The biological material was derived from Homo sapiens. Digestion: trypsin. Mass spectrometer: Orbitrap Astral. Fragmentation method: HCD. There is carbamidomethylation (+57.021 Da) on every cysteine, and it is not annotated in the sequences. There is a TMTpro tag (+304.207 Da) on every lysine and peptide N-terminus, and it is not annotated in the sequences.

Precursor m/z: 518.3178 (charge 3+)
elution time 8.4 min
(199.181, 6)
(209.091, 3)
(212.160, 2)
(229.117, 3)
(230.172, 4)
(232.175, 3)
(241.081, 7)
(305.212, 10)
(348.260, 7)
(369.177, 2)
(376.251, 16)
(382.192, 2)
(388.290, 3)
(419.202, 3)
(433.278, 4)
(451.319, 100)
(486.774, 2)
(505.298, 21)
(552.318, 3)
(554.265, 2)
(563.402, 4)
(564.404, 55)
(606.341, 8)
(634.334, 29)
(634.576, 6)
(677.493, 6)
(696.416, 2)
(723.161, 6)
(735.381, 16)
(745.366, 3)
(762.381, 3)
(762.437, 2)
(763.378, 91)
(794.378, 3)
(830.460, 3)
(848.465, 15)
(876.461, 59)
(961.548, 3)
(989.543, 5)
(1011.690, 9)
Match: AEEELLLK
Conf.: almost certain
PTMs: only the fixed ones
Molecular formula: C58[13C]14H123N11[15N]4O21
Explained intensity: 83%
Identified fragments:
ion	m/z
y1+ +K	451.319
y2+ +L	564.404
y3+ +L	677.493
b1+ +A	376.251
b2+ +E	505.298
b3+ +E	634.334
b4+ +E	763.378
b5+ +L	876.461
b6+ +L	989.543
b4-H2O+	745.366
a1+	348.260
a3+	606.341
a4+	735.381
a5+	848.465
a6+	961.548
tag ion	305.212